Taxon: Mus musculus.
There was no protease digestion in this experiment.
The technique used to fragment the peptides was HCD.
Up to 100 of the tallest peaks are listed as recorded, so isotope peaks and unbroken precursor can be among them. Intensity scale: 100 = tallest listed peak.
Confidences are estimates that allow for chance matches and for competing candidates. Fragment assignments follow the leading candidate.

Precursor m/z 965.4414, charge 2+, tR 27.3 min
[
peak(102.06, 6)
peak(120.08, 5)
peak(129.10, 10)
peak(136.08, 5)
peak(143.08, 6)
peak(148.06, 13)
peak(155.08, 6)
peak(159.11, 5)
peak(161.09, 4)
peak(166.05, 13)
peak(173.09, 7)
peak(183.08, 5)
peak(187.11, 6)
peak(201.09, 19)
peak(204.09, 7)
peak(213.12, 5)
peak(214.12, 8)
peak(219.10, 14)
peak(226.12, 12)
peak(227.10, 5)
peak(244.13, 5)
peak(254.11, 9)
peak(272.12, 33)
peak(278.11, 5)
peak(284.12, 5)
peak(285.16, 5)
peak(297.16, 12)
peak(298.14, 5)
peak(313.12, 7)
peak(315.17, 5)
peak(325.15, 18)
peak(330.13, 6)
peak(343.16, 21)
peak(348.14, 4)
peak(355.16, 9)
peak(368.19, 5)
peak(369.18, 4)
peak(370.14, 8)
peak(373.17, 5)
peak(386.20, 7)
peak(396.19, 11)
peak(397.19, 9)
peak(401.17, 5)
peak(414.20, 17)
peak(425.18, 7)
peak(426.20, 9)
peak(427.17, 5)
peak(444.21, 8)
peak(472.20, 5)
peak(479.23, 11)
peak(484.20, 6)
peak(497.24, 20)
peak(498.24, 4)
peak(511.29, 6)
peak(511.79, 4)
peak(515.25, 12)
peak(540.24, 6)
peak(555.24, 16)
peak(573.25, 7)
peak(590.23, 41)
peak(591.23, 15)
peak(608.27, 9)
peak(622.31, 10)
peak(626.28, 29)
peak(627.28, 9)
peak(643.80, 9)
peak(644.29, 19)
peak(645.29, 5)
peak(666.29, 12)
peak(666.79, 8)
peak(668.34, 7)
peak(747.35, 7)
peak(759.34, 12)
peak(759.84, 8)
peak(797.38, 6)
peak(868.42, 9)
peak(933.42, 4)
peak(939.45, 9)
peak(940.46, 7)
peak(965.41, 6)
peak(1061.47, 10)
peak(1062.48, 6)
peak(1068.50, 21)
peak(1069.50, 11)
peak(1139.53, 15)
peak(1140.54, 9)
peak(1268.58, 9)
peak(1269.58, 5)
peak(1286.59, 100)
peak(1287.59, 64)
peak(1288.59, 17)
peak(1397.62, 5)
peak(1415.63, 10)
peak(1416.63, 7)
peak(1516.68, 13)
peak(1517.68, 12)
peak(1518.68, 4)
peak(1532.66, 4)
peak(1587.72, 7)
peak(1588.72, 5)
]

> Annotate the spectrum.
y1 +E (148.06), y2 +A (219.10), y3 +E (348.14), y7 (747.35), y9 +AD (933.42), y11 +GA (1061.47), y14 +PGA (1286.59), y14++ (643.80), y15 +E (1415.63), y16 +T (1516.68), y17 +A (1587.72), b2 +EA (201.09), b3 +A (272.12), b4 +A (343.16), b5 +A (414.20), b6 +T (515.25), b7 +E (644.29), b13 (1068.50), y3-H2O (330.13), y4-H2O (401.17), y5-H2O (472.20), y14-H2O (1268.58), y15-H2O (1397.62), b2-H2O (183.08), b3-H2O (254.11), b4-H2O (325.15), b5-H2O (396.19), b6-H2O (497.24), b7-H2O (626.28), a1 (102.06), a2 (173.09), a3 (244.13), a4 (315.17), a5 (386.20), int(AA) (143.08), int(PG) (155.08), int(AAA) (214.12), int(PGA) (226.12), int(EP) (227.10), int(EPG) (284.12), int(AAAA) (285.16), int(EPGA) (355.16), int(DKE) (373.17), int(ADKE) (444.21), b6-H2O iso1 (498.24), b7-H2O iso1 (627.28), b7 iso1 (645.29), y11 iso1 (1062.48), b13 iso1 (1069.50), y14-H2O iso1 (1269.58), y14 iso1 (1287.59), y14 iso2 (1288.59), y15 iso1 (1416.63), y16 iso1 (1517.68), y16 iso2 (1518.68), y17 iso1 (1588.72)

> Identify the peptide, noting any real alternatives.
* EAAAATEPGAGAADKEAAEAE (prob. 0.99)

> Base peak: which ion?
The identity of the m/z 1286.59 peak is y14: the last 14 residues (PGAGAADKEAAEAE), charge 1+.

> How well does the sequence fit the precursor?
Since the calculated m/z is 965.4372, the error works out to +4.3 ppm.

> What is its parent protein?
Myristoylated alanine-rich C-kinase substrate (Marcks, P26645), residues 87 to 107.